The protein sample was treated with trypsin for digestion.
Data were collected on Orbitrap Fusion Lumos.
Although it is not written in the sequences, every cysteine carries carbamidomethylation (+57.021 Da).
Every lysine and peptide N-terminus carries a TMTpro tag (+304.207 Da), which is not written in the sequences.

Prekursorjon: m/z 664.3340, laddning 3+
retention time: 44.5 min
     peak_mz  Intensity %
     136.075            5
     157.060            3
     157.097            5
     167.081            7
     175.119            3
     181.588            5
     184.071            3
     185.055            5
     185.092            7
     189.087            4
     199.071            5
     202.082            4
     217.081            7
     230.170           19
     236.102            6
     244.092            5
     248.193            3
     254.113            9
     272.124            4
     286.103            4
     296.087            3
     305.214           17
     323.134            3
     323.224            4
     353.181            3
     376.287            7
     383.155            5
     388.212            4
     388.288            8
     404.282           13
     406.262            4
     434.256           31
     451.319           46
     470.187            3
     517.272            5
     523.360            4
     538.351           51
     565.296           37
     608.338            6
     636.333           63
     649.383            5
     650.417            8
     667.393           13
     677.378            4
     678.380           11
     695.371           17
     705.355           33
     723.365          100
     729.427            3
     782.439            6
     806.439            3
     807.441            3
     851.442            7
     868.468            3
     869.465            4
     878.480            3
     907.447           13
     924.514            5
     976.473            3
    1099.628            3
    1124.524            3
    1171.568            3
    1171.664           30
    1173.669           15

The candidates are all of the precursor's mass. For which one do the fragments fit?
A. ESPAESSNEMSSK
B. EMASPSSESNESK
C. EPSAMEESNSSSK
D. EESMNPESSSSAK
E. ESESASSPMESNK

B, that is, EMASPSSESNESK. Series b and y, matched ions: 3 for A, 10 for B, 4 for C, 2 for D and 2 for E.

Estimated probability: 99%
Fragment matches:
| m/z | ion |
|---|---|
| 723.365 | b4 |
| 636.333 | b3 |
| 538.351 | y2 |
| 451.319 | y1 |
| 565.296 | b2 |
| 705.355 | b4-H2O |
| 434.256 | b1 |
| 305.214 | cleaved tag |
| 695.371 | a4 |
| 667.393 | y3 |
| 907.447 | b6 |
| 254.113 | int. SPS-H2O |
| 185.092 | int. SP |
| 167.081 | int. SP-H2O |
| 217.081 | int. SE |
| 851.442 | y5-NH3 |
| 608.338 | a3 |
| 157.097 | int. SP-CO |
| 649.383 | y3-H2O |
| 199.071 | int. SE-H2O |
| 244.092 | int. NE |
| 189.087 | int. SE-CO |
| 202.082 | int. SN |
| 272.124 | int. SPS |
| 406.262 | a1 |
| 868.468 | y5 |
| 976.473 | b7-H2O |
| 1171.568 | y8 |
| 184.071 | int. SN-H2O |